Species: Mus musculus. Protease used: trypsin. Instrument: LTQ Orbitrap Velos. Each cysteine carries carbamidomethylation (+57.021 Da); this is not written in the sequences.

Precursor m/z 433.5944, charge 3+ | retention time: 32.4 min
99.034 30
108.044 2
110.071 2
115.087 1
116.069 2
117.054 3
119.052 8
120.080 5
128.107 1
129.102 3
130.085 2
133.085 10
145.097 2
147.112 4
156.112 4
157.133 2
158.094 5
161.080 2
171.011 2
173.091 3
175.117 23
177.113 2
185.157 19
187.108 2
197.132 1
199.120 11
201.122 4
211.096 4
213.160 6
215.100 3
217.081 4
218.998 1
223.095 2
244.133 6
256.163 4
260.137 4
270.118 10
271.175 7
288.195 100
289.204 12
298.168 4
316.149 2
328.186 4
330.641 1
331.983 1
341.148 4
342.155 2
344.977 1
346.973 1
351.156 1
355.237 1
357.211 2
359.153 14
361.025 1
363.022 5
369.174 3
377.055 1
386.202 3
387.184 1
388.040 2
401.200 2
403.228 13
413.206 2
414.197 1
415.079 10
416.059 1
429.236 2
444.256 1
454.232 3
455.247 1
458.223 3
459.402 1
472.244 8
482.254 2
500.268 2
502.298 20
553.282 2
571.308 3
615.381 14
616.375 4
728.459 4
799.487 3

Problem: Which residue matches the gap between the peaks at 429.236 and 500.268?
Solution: That is a gap of 71.032, so it matches alanine (A) (residue mass 71.037).

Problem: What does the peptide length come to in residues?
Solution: Residues: 12.

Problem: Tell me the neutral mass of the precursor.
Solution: 1297.761 Da, which is the difference m/z − 1.00728 multiplied by 3.

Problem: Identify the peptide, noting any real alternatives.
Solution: LVDTAALIVDLR
Reliability: firm, 99%

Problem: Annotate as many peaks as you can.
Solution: y1-NH3 (158.094), y1 (175.117), b2 (213.160), internal-AAL (256.163), y2-NH3 (271.175), internal-VDT (316.149), b3 (328.186), internal-TAAL (357.211), internal-DTAA (359.153), y3-NH3 (386.202), internal-VDTA (387.184), y3 (403.228), b4 (429.236), b5-H2O (482.254), b5 (500.268), y4 (502.298), b6 (571.308), y5 (615.381), y6 (728.459)

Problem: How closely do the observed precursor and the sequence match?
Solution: We calculate m/z 433.5941, so the error is +0.6 ppm.